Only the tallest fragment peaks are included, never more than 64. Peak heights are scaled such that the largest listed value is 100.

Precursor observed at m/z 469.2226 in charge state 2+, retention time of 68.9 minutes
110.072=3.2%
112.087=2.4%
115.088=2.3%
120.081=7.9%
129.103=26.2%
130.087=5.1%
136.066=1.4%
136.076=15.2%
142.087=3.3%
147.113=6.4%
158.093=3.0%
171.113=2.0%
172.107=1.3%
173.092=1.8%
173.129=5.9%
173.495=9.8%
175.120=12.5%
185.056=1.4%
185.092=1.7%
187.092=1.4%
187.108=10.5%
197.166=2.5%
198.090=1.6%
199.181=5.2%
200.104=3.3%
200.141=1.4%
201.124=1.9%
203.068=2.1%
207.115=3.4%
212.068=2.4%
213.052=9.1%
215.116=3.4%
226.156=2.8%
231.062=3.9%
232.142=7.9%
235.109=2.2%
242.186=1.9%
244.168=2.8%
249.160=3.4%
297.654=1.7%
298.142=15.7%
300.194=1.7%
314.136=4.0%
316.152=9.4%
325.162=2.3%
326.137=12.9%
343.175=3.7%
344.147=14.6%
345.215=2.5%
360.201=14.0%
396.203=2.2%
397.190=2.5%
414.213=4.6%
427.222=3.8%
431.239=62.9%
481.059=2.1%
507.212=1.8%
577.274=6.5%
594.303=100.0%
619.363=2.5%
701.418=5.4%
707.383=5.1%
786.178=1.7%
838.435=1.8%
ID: [+27.9949]-DSLYAQGR, 0.85; alternatively DS[+27.9949]LYAQGR, 0.05
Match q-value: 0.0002
Measured neutral mass: 936.431 Da
Order taken from the database: D1-S2
Marked peaks (top candidate): y5 594.303 | y4 431.239 | Imm-Y 136.076 | b3 344.147 | y3 360.201 | b3-H2O 326.137 | y1 175.120 | a3 316.152 | b2-H2O 213.052 | y2 232.142 | y5-NH3 577.274 | internal SL-CO 173.129 | y6 707.383 | y4-NH3 414.213 | b2 231.062 | y3-NH3 343.175 | internal YA-CO 207.115 | y2-NH3 215.116 | internal AQ 200.104 | y1-NH3 158.093 | Imm-R-NH3 112.087 | internal YA 235.109 | a2 203.068 | internal SL 201.124 | b4 507.212 | y5++ 297.654 | internal AQ-CO 172.107

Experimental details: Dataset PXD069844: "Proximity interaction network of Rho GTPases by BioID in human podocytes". Sample origin: Homo sapiens. The sample: material: immortalized podocytes, streptavidin pulldown; treatment: BioID bait Cdc42; genotype: wild type. Enzymatic digestion was performed using trypsin. MS instrument: Orbitrap Fusion.